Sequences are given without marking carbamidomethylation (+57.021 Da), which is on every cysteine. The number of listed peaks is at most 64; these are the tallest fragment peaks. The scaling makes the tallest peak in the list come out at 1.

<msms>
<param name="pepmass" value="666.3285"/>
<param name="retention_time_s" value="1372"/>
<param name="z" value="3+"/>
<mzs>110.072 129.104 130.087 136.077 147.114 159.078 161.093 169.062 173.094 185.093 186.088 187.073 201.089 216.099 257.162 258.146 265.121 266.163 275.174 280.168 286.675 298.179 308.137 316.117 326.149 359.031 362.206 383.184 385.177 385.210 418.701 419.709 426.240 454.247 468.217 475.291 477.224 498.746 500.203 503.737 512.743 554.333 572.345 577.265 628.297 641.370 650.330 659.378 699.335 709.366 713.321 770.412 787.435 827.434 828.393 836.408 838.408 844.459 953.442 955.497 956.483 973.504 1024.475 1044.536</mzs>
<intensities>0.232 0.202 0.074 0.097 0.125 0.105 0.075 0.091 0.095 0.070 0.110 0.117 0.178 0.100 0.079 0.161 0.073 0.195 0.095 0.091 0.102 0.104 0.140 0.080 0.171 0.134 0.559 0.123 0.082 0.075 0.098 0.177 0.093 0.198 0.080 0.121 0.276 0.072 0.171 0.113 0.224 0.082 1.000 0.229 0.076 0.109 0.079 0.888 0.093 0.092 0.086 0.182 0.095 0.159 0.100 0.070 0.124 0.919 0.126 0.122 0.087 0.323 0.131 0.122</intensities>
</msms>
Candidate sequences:
#1 TSHKPSAEDAEGQSPLSQK [almost certain, 99%]
Modified residues: none
Elemental formula: C82H133N25O33
Error: +7.0 ppm
Share of listed intensity explained: 90%
Bond coverage: 14 of 18
Source protein: Nuclear receptor-binding factor 2 (NRBF2, Q96F24)
Location: 100-118
Species: Homo sapiens
Neutral mass: 1995.964 Da
Order taken from the database: T1-H3, P5-A7
Fragment annotation: {"572.345": "y5", "844.459": "y8", "659.378": "y6", "362.206": "y3", "973.504": "y9", "477.224": "b9^2", "110.072": "Imm-H", "577.265": "b11^2", "512.743": "b10^2", "129.104": "y1-H2O", "454.247": "b4", "266.163": "internal-HK", "770.412": "y7-NH3", "201.089": "internal-AE", "419.709": "b8^2", "326.149": "b3", "500.203": "internal-PSAED", "258.146": "y2-NH3", "827.434": "y8-NH3", "308.137": "b3-H2O", "1024.475": "b10", "953.442": "b9", "147.114": "y1", "838.408": "b8", "955.497": "y9-H2O", "1044.536": "y10", "475.291": "y4", "187.073": "internal-DA", "503.737": "b10-H2O^2", "186.088": "internal-GQ", "641.370": "y6-H2O", "159.078": "internal-SA", "298.179": "internal-SPL", "286.675": "y5^2", "216.099": "internal-QS", "275.174": "y2", "787.435": "y7", "173.094": "y3-NH3^2", "426.240": "internal-QSPL", "709.366": "b7", "280.168": "internal-SPL-H2O", "956.483": "y9-NH3", "713.321": "b14^2", "554.333": "y5-H2O", "385.177": "internal-PSAE", "316.117": "internal-AED", "468.217": "b9-H2O^2", "257.162": "y2-H2O", "161.093": "a2", "385.210": "internal-SPLS", "130.087": "y1-NH3", "185.093": "internal-PS"}

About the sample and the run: The sample was taken from Homo sapiens. Fragmentation = HCD.